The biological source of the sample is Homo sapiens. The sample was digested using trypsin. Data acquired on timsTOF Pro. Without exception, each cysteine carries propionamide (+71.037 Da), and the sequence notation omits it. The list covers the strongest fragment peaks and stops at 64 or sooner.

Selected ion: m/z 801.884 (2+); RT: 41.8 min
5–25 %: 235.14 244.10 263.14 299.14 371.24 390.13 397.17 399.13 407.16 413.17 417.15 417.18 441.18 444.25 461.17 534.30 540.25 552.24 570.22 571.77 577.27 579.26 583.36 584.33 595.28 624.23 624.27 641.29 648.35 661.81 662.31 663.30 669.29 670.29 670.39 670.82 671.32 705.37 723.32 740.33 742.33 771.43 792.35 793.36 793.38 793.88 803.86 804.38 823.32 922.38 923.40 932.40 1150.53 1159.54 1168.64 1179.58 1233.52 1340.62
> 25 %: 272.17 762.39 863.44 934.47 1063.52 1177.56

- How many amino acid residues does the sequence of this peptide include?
  Number of residues: 14.

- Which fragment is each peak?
  235.14 (a2) | 263.14 (b2) | 272.17 (y2) | 371.24 (y3) | 407.16 (int YNE) | 441.18 (int YYN) | 534.30 (y4) | 540.25 (b4) | 570.22 (int YYNE) | 641.29 (a5) | 648.35 (y5) | 661.81 (y12-H2O++) | 662.31 (y12-H2O++ 13C) | 669.29 (b5) | 670.82 (y12++) | 705.37 (y6) | 740.33 (b6) | 762.39 (y7) | 863.44 (y8) | 934.47 (y9) | 1063.52 (y10) | 1159.54 (y11-H2O) | 1177.56 (y11) | 1340.62 (y12)

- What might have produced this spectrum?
  VYYNEATGGNYVPR
Certainty: very strong, 99%
Lower-ranked matches: none close

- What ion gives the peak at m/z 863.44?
  The signal at m/z 863.44 is annotated y8: the last 8 residues (TGGNYVPR), charge 1+.

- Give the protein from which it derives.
  Tubulin beta-4A chain (TUBB4A, P04350), residues 49 to 62.